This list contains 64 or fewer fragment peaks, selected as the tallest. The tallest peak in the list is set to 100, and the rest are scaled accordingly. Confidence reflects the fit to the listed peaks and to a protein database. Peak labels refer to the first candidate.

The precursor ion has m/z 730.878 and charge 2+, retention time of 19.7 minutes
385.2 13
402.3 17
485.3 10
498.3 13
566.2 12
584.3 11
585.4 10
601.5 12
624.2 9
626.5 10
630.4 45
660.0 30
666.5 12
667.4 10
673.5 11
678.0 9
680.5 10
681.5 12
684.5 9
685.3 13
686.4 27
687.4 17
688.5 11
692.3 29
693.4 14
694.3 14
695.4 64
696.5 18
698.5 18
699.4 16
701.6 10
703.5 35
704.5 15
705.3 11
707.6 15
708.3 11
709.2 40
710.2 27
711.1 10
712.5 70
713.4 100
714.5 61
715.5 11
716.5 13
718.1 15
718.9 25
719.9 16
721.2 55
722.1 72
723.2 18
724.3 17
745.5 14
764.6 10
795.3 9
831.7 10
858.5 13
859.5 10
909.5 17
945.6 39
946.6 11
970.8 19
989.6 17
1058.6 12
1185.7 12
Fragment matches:
b4-H2O	385.2
b5-H2O	498.3
y5	630.4
y12^2+	673.5
b7	716.5
prec-H2O^2+	722.1
y6	745.5
y7	858.5
y8	945.6
y8 isotope	946.6
y9	1058.6
b11	1185.7
Top hit: DSVTISLDPKEEK
P(correct): 99%
Modifications: none
Intensity explained: 20%
Bonds covered: 7 of 12
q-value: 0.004
Order not shown by the fragments: S2-T4, P9-E11, E12-K13

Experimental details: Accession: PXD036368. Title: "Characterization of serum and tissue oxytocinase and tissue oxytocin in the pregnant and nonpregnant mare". The sample was prepared from Equus caballus. The proteins were cleaved with trypsin. Tandem mass spectra were obtained on Orbitrap Fusion. Fragment m/z values are accurate only to about 0.5.